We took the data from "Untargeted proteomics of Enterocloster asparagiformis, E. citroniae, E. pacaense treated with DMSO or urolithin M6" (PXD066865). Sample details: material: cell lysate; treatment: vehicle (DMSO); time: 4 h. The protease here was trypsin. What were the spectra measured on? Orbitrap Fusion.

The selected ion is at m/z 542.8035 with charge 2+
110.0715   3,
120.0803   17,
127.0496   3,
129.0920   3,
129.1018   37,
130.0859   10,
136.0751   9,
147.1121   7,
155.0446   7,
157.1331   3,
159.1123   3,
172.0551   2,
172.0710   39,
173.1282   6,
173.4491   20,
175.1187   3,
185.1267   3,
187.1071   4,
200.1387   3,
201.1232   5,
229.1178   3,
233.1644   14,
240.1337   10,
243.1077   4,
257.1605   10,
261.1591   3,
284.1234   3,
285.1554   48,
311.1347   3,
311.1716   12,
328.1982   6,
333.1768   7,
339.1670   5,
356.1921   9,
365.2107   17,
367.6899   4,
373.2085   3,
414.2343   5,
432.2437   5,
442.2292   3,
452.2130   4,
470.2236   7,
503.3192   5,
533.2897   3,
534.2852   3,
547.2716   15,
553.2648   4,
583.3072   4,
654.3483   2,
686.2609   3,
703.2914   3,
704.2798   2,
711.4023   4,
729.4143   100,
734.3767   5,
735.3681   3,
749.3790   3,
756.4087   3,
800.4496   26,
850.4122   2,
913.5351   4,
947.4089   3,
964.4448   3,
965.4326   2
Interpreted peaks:
729.4143 y7
285.1554 b3
172.0710 b2
129.1018 y1-18
800.4496 y8
365.2107 y7^2
257.1605 a3
130.0859 y1-17
356.1921 b4
470.2236 internal PEGSV
155.0446 b2-17
147.1121 y1
328.1982 a4
339.1670 b4-17
503.3192 y5
583.3072 internal PEGSVI
187.1071 internal SV
711.4023 y7-18
913.5351 y9
284.1234 internal PEG
157.1331 internal LA-28
534.2852 p-17^2
159.1123 internal SV-28
185.1267 internal LA
Ranked matches:
* GNLAPEGSVIK (99%)
Mods: none
Elemental formula: C47H81N13O16
Precursor error: +0.0 ppm
Intensity explained: 63%
Cleavages seen: 5 of 10
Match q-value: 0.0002
Protein match: Putative dihydroxy-acid dehydratase (CLOSTASPAR_00035, C0CSU1)
Residues: 410-420
Observed mass: 1083.592 Da
Residues whose order the peaks leave open: G1-N2, P5-E6, G7-I10